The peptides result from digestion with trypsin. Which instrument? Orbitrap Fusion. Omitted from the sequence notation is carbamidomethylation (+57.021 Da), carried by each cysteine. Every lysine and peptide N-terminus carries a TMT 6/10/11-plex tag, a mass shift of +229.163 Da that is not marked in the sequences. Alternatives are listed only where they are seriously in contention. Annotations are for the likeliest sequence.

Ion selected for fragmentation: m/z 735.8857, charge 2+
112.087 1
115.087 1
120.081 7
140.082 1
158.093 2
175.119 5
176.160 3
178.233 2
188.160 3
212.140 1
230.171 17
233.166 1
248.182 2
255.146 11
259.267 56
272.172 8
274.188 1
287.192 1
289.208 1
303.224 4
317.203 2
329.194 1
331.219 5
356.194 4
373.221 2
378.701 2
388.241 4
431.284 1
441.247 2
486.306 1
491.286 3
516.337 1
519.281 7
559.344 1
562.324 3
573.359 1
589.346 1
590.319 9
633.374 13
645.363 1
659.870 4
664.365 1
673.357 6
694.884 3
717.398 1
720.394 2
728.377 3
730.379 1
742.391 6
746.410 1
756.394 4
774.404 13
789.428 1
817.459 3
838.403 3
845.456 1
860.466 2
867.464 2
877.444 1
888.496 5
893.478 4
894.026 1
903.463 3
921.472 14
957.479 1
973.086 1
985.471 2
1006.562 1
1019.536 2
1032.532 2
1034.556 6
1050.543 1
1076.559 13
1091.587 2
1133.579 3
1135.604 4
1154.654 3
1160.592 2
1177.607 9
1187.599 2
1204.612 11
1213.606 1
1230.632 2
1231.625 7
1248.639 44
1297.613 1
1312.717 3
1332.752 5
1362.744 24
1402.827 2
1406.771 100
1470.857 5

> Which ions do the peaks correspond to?
  175.119 y1
  272.172 y2
  373.221 y3
  486.306 y4
  633.374 y5
  331.219 b1
  388.241 b2
  519.281 b3
  590.319 b4
  838.403 b6
  985.471 b7
  158.093 y1-NH3
  255.146 y2-NH3
  356.194 y3-NH3
  717.398 y6-NH3
  817.459 y7-CH4SO
  888.496 y8-CH4SO
  1019.536 y9-CH4SO
  1076.559 y10-CH4SO
  673.357 b5-CH4SO
  774.404 b6-CH4SO
  921.472 b7-CH4SO
  1034.556 b8-CH4SO
  1135.604 b9-CH4SO
  303.224 a1
  491.286 a3
  562.324 a4
  957.479 a7
  112.087 immonium R-NH3
  120.081 immonium F
  230.171 cleaved tag

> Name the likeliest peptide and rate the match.
TGMAM[Oxidation]TFITPR
Probability correct: 99%